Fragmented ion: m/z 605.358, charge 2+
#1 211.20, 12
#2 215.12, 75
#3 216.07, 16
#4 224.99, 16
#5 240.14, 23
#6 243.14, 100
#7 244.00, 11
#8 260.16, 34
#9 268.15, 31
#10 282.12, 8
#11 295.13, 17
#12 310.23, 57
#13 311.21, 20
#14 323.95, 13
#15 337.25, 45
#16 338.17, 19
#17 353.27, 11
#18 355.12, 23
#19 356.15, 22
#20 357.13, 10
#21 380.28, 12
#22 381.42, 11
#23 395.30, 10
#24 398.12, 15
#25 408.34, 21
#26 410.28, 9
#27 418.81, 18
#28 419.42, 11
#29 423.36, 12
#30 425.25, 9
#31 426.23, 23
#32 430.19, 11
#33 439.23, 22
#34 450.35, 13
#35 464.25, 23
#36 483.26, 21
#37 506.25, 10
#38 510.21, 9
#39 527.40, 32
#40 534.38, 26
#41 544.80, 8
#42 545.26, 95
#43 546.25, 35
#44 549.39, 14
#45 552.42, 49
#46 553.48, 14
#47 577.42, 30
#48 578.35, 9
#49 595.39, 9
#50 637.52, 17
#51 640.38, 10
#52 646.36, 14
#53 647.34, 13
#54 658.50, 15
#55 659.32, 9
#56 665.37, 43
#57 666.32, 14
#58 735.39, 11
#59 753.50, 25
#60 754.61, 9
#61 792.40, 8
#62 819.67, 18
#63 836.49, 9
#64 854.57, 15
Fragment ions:
215.12: a2
243.14: b2
356.15: b3
425.25: a4
430.19: y5-H2O
534.38: b5-H2O
545.26: y6
546.25: y6 iso1
552.42: b5
553.48: b5 iso1
640.38: y7-H2O
658.50: y7
665.37: b6
666.32: b6 iso1
836.49: y9-H2O
854.57: y9
Candidates, best first:
1. ELLPVLPGISAT (85%)
Mods: none | Calculated mass: 1208.7016 Da | Neutral mass: 1208.701 Da

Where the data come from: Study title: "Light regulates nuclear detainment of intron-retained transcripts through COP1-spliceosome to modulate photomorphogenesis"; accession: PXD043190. The sample was prepared from Arabidopsis thaliana. Sample details: genotype: DCS5 overexpression (YFP tag); treatment: immunoprecipitation bait DCS5 (YFP tag). Digested with trypsin. Instrument and fragmentation method: Orbitrap Fusion, HCD. Expect fragment mass errors of up to 0.5 m/z.